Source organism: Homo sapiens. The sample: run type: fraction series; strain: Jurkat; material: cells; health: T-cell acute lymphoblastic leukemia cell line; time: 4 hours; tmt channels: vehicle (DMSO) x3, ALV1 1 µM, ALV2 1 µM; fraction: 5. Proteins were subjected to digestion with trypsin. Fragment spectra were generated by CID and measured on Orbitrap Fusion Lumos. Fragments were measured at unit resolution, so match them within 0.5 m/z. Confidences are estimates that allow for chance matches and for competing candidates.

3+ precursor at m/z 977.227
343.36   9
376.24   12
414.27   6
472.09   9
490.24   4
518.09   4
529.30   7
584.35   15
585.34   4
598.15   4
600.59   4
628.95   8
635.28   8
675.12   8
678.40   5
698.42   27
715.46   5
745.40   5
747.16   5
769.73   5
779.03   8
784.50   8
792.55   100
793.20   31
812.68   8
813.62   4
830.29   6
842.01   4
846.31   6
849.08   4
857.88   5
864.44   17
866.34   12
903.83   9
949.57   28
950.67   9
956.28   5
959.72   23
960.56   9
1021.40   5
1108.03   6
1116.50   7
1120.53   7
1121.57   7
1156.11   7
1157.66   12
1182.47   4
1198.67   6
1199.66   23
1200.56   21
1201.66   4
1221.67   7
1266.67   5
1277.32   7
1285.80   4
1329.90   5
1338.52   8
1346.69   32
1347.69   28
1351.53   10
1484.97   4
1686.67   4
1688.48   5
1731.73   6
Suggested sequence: (tmt)-FQPLDQVVVDNVFPNC(cam)ILLLK(tmt)
Est. probability: 90%
Also possible: none
Molecular formula: C131[13C]8H223N29[15N]2O35S
Calculated monoisotopic mass: 2928.6553 Da
Matched intensity: 42%
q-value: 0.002
Observed mass: 2928.659 Da
Stretches of unproven order: Q2-D5, Q6-V12, P14-L20
Fragment ions:
343.36   9 (?)
376.24   12 (y1+)
414.27   6 (?)
472.09   9 (?)
490.24   4 (?)
518.09   4 (?)
529.30   7 (?)
584.35   15 (y3-H2O+ or b3-H2O+)
585.34   4 (?)
598.15   4 (?)
600.59   4 (y8++)
628.95   8 (?)
635.28   8 (?)
675.12   8 (?)
678.40   5 (?)
698.42   27 (y4-NH3+ or b4-NH3+)
715.46   5 (?)
745.40   5 (?)
747.16   5 (?)
769.73   5 (?)
779.03   8 (?)
784.50   8 (?)
792.55   100 (b12++)
793.20   31 (?)
812.68   8 (?)
813.62   4 (?)
830.29   6 (b5+)
842.01   4 (?)
846.31   6 (?)
849.08   4 (?)
857.88   5 (?)
864.44   17 (?)
866.34   12 (b13++)
903.83   9 (?)
949.57   28 (?)
950.67   9 (?)
956.28   5 (?)
959.72   23 (?)
960.56   9 (?)
1021.40   5 (?)
1108.03   6 (?)
1116.50   7 (?)
1120.53   7 (?)
1121.57   7 (?)
1156.11   7 (?)
1157.66   12 (?)
1182.47   4 (?)
1198.67   6 (?)
1199.66   23 (y8+)
1200.56   21 (y8+ isotope)
1201.66   4 (?)
1221.67   7 (?)
1266.67   5 (?)
1277.32   7 (y20++)
1285.80   4 (?)
1329.90   5 (?)
1338.52   8 (?)
1346.69   32 (y9+)
1347.69   28 (y9+ isotope)
1351.53   10 (?)
1484.97   4 (?)
1686.67   4 (?)
1688.48   5 (?)
1731.73   6 (?)